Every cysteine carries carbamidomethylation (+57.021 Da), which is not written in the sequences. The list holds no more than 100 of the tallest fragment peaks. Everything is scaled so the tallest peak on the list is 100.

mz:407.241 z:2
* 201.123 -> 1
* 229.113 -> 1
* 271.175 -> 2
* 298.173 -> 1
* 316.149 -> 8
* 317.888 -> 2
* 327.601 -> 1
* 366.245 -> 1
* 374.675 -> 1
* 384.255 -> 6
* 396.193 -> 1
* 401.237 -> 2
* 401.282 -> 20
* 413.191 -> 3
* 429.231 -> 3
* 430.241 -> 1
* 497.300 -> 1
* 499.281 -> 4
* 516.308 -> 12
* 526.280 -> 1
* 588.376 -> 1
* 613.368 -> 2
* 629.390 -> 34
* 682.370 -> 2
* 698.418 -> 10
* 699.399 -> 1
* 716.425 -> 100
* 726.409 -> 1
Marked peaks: 401.282 = y3 +LLR, 516.308 = y4 +D, 629.390 = y5 +L, 716.425 = y6 +S, 298.173 = b3 +PSL, 526.280 = b5 +DL, 271.175 = y2-NH3, 384.255 = y3-NH3, 499.281 = y4-NH3, 698.418 = y6-H2O, 699.399 = y6-NH3, 201.123 = internal SL, 316.149 = internal SLD, 429.231 = internal SLDL
Call: PSLDLLR (near certain)
Formula: C36H64N10O11
Calculated mass: 812.4756 Da
Matched intensity: 91%
Cleavages seen: 5 of 6
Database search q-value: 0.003
Measured neutral mass: 812.467 Da
Cleavage: one end was not made by the enzyme
Order taken from the database: L6-R7

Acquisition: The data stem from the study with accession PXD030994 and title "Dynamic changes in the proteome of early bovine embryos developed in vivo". The sample was taken from Bos taurus. Embryo pools lysed, reduced, alkylated and Trypsin/LysC digested with PreOmics iST kit; one embryo-equivalent (~300 ng) on Aurora C18 nanoLC column, 120 min gradient, timsTOF Pro DDA-PASEF; spectral counting quantification. Experimental condition: strain: Holstein (donor dams); material: pooled embryos; setting: developed in vivo; time: blastocyst. Protease for the digest: trypsin. The peptides were measured on timsTOF Pro.